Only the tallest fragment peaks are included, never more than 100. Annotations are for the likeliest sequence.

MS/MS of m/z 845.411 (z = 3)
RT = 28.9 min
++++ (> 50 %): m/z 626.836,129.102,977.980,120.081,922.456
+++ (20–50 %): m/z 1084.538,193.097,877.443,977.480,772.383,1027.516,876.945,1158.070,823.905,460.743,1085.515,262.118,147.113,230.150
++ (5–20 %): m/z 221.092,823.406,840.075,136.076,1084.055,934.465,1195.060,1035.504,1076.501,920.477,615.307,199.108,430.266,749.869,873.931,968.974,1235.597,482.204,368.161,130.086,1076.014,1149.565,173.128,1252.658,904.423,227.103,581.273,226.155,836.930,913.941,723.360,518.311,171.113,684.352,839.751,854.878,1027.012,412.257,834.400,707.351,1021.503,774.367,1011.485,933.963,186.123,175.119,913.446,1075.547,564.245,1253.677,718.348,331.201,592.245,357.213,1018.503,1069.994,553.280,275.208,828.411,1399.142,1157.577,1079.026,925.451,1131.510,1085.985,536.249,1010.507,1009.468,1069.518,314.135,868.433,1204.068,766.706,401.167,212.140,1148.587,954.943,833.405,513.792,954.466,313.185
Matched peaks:
147.113	y1 +K
275.208	y2 +K
518.311	y4 +GW
920.477	y7 +MRD
460.743	y7++
1035.504	y8 +D
1148.587	y9 +L
828.411	y13++
876.945	y14++ +P
933.963	y15++ +N
977.480	y16++ +S
1027.012	y17++ +V
1157.577	y19++ +FN
221.092	b2 +GY
368.161	b3 +F
482.204	b4 +N
581.273	b5 +V
129.102	y1-H2O
130.086	y1-NH3
868.433	y14-NH3++
925.451	y15-NH3++
1018.503	y17-NH3++
564.245	b5-NH3
193.097	a2
553.280	a5
120.081	imm(F)
136.076	imm(Y)
877.443	y14++ M+1
Peptide candidates:
1) GYFNVSNPKDTYLDMRDGWKK: firm
Calculated mass: 2533.2060 Da
Matched intensity: 35%
Cleavages seen: 13 of 20
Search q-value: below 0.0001
Observed mass: 2533.211 Da

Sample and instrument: Sample source (organism): Akkermansia muciniphila ATCC BAA-835. Conditions of this sample: strain: MucT (ATCC BAA-835); material: cells; medium: basal medium; treatment: vehicle control; time: 12 h. The digesting enzyme was trypsin. The mass spectrometer used was Orbitrap Exploris 480, with HCD as the fragmentation method.